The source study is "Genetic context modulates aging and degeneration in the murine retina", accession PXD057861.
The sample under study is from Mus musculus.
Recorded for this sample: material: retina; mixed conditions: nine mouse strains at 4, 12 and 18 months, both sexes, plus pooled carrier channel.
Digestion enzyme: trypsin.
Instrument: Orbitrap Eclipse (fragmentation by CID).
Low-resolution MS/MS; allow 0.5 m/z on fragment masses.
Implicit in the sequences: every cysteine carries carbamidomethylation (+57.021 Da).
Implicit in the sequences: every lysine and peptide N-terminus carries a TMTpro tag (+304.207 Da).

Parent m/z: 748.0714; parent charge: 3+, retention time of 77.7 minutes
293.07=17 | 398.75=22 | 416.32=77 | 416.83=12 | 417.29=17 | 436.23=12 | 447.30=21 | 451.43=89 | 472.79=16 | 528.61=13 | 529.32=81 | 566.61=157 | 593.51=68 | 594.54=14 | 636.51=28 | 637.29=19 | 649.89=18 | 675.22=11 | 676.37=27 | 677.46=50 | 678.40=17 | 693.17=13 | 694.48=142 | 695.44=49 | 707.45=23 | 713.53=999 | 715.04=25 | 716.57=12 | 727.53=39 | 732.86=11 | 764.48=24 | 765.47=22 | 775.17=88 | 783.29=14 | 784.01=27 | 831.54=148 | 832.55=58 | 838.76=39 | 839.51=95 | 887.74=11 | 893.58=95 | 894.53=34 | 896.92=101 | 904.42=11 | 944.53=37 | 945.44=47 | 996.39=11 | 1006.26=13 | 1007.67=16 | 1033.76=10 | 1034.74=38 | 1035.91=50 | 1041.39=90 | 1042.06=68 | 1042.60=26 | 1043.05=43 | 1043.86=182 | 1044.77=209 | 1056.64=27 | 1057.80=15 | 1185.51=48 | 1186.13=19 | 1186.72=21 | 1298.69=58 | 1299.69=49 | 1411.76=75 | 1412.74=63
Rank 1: MSIQEYELIHQDK
Confidence in the match: confident, 99%
Runners-up: none in contention
Mods: only the fixed ones
Molecular formula: C87[13C]14H162N20[15N]4O30S
Monoisotopic mass: 2241.1960 Da
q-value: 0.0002
Protein: Phosducin (Pdc, Q9QW08)
Position in protein: 70-82
Neutral mass: 2241.192 Da
Peak identities: 416.32 y4++; 451.43 y1; 593.51 b7++; 636.51 b3; 676.37 y3-H2O; 677.46 y3-NH3; 678.40 y3-NH3 13C; 694.48 y3; 695.44 y3 13C; 764.48 b4; 775.17 b10++; 831.54 y4; 832.55 y4 13C; 893.58 b5; 894.53 b5 13C; 896.92 b12++; 944.53 y5; 1056.64 b6; 1185.51 b7; 1298.69 b8; 1299.69 b8 13C; 1411.76 b9; 1412.74 b9 13C